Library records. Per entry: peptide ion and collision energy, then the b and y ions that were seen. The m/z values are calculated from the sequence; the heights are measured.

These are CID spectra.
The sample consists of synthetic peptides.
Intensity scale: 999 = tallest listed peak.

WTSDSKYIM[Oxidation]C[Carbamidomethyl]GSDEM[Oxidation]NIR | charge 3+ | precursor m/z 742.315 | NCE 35
288.134   83 [b2]; 288.203   83 [y2]; 339.666   4 [y5++]
353.164   6 [b6++]; 375.166   4 [b3]; 397.179   9 [y6++]
402.246   35 [y3]; 434.695   6 [b7++]; 440.695   7 [y7++]
469.206   11 [y8++]; 490.193   17 [b4]; 491.237   5 [b8++]
549.221   123 [y9++]; 549.281   123 [y4]; 564.755   23 [b9++]
577.225   19 [b5]; 622.739   149 [y10++]; 644.770   18 [b10++]
673.281   40 [b11++]; 678.324   90 [y5]; 679.281   75 [y11++]
705.320   33 [b6]; 716.797   60 [b12++]; 760.813   24 [y12++]
774.311   27 [b13++]; 793.351   105 [y6]; 824.860   36 [y13++]
838.832   29 [b14++]; 868.376   143 [y14++]; 868.384   143 [b7]
880.383   74 [y7]; 912.350   14 [b15++]; 925.890   91 [y15++]
937.404   127 [y8]; 969.371   999 [b16++]; 969.406   999 [y16++]
981.468   49 [b8]; 1019.929   217 [y17++]; 1025.913   80 [b17++]
1097.435   84 [y9]; 1128.503   27 [b9]; 1244.470   16 [y10]
1288.534   3 [b10]; 1345.555   8 [b11]; 1357.554   4 [y11]
1432.587   2 [b12]; 1520.618   2 [y12]

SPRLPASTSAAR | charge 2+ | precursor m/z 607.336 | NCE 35
175.119   35 [y1]; 185.092   11 [b2]; 246.156   8 [y2]
317.193   12 [y3]; 332.175   9 [y7++]; 341.193   114 [b3]
355.203   2 [b7++]; 380.701   23 [y8++]; 404.225   28 [y4]
437.243   60 [y9++]; 449.243   17 [b9++]; 454.277   74 [b4]
484.762   40 [b10++]; 505.273   41 [y5]; 515.294   198 [y10++]
520.280   53 [b11++]; 551.330   33 [b5]; 563.820   90 [y11++]
592.305   999 [y6]; 622.367   58 [b6]; 663.342   29 [y7]
709.399   31 [b7]; 760.395   720 [y8]; 810.447   36 [b8]
873.479   346 [y9]; 897.479   37 [b9]; 968.516   101 [b10]
1029.580   2 [y10]; 1039.553   212 [b11]

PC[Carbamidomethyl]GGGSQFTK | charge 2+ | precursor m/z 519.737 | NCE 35
147.113   7 [y1]; 248.160   44 [y2]; 258.091   281 [b2]
315.112   40 [b3]; 334.174   5 [y6++]; 362.685   7 [y7++]
372.134   28 [b4]; 391.196   72 [y8++]; 395.229   74 [y3]
429.155   37 [b5]; 471.211   381 [y9++]; 523.287   6 [y4]
610.320   25 [y5]; 644.246   42 [b7]; 667.341   60 [y6]
724.362   97 [y7]; 781.384   999 [y8]; 791.314   49 [b8]
892.362   66 [b9]; 941.415   273 [y9]

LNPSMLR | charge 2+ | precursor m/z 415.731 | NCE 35
175.119   129 [y1]; 228.134   505 [b2]; 288.203   131 [y2]
302.168   237 [y5++]; 325.187   8 [b3]; 359.189   429 [y6++]
419.243   2 [y3]; 506.276   24 [y4]; 543.260   30 [b5]
603.328   999 [y5]; 656.344   37 [b6]; 717.371   21 [y6]

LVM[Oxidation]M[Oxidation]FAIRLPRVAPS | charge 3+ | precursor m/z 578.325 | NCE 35
203.103   31 [y2]; 213.160   58 [b2]; 265.158   1 [y5++]
274.140   3 [y3]; 313.685   3 [y6++]; 360.195   30 [b3]
370.227   5 [y7++]; 373.208   18 [y4]; 448.277   36 [y8++]
497.764   77 [b8++]; 504.819   136 [y9++]; 529.309   25 [y5]
613.872   72 [y11++]; 626.362   84 [y6]; 654.299   15 [b5]
680.883   15 [b11++]; 687.390   215 [y12++]; 725.336   16 [b6]
730.417   28 [b12++]; 739.446   16 [y7]; 760.907   999 [y13++]
765.936   400 [b13++]; 810.442   160 [y14++]; 814.462   27 [b14++]
838.420   395 [b7]; 895.547   29 [y8]; 994.521   3 [b8]
1008.631   1 [y9]; 1107.605   1 [b9]; 1226.737   1 [y11]